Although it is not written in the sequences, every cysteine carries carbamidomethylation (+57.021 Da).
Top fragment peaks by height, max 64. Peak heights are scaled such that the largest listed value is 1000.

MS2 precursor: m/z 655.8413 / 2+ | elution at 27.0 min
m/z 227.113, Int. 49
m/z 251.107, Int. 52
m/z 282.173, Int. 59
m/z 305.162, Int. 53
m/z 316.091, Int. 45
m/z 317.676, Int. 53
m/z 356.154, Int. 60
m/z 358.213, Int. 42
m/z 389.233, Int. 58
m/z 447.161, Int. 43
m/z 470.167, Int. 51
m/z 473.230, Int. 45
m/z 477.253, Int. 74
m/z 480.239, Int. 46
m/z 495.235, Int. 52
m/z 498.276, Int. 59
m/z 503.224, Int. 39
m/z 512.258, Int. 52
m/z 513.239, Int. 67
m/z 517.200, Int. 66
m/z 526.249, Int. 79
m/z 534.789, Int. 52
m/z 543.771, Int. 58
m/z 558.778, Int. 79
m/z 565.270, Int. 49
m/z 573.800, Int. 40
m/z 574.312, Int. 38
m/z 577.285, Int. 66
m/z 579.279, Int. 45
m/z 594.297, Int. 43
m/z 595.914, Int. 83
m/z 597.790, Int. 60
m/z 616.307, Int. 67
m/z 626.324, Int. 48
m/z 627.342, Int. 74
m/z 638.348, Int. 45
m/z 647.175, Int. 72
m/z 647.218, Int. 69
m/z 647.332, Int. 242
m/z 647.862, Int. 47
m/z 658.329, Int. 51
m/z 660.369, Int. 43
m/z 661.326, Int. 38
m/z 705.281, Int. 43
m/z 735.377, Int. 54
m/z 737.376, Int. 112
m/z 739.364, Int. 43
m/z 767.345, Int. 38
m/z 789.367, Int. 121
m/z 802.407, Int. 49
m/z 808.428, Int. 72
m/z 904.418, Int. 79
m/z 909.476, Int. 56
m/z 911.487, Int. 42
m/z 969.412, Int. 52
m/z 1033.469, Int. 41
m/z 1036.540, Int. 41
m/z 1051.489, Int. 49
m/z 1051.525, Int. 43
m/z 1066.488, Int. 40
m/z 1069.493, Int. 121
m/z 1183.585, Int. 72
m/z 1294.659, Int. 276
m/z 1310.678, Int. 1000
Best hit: KLCTASENFIK
How sure: 99%
Chemical formula: C57H95N15O18S
Cleavages seen: 7 of 10
Measured neutral mass: 1309.668 Da
Order not shown by the fragments: K1-L2, E7-N8, I10-K11
Annotation:
- b9²⁺, 526.249
- b5, 574.312
- p-NH3²⁺, 647.332
- b6, 661.326
- y6, 737.376
- y7, 808.428
- b8, 904.418
- y8, 909.476
- b9-H2O, 1033.469
- b9, 1051.489
- y9, 1069.493
- p, 1310.678

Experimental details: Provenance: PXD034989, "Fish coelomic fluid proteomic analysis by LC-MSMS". The proteins underwent trypsin digestion. Measured on timsTOF Pro.